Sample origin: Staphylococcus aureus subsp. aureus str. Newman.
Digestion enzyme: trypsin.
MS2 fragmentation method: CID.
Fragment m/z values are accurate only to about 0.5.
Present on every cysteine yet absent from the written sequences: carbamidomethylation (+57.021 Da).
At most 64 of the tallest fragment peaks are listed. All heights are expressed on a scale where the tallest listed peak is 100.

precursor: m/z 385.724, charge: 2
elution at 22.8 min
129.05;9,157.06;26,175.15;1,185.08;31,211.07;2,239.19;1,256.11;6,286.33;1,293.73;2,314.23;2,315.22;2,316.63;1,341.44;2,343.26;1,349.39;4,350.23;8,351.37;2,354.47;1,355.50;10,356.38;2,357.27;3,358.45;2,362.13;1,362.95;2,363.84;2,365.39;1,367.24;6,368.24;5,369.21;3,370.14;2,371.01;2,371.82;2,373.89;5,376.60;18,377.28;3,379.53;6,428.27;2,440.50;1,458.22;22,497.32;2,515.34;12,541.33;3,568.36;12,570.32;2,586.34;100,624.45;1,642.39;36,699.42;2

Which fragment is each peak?
mz,ion
129.05,a2
157.06,b2
185.08,y1
256.11,b3
357.27,y6(2+)
367.24,b4-NH3
376.60,prec-H2O(2+)
515.34,y4
568.36,b6-H2O
586.34,b6

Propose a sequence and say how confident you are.
1) GVVQTTR(+10) - very strong, 98%

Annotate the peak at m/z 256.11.
m/z 256.11 = b3; the first 3 residues (GVV), charge 1+.

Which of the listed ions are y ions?
y1, y4 and y6.

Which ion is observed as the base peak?
Ion b6 is the peak at m/z 586.34: the first 6 residues (GVVQTT), charge 1+.